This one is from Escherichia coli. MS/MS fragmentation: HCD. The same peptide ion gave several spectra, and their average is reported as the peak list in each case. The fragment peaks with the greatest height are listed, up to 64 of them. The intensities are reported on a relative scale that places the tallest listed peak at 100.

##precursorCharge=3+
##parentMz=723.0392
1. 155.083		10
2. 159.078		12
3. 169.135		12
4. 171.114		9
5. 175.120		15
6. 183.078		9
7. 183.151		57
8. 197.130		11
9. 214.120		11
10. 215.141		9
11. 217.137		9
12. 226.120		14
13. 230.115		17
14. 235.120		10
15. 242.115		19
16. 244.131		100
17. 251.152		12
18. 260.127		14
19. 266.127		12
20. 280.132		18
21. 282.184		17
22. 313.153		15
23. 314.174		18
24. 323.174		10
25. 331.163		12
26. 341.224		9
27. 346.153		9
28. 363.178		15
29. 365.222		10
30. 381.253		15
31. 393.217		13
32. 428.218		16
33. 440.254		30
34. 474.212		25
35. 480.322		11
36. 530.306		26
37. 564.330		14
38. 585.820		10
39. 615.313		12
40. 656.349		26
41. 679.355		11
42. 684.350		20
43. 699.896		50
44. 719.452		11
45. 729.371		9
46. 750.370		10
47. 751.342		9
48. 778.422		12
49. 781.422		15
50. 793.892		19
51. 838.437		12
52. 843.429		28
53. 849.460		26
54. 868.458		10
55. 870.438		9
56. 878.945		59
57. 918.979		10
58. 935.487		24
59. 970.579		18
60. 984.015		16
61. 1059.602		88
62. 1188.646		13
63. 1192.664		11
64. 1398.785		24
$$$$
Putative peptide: TGTATSSYPLEPIAVDKNFR
How sure: 99%
Mods: none; Explained intensity: 38%; Bond coverage: 13 of 19
What each peak is: y1 at 175.12, y4 at 564.33, y5 at 679.36, y6 at 778.42, y7 at 849.46, y9 at 1059.60, y9++ at 530.31, y10 at 1188.65, y12 at 1398.79, y12++ at 699.90, y13++ at 781.42, y15++ at 868.46, y16++ at 918.98, b2 at 159.08, b3 at 260.13, b4 at 331.16, y10-H2O++ at 585.82, b3-H2O at 242.12, b4-H2O at 313.15, b8-H2O at 751.34, int GTA at 230.12, int PIA at 282.18, int PIAV at 381.25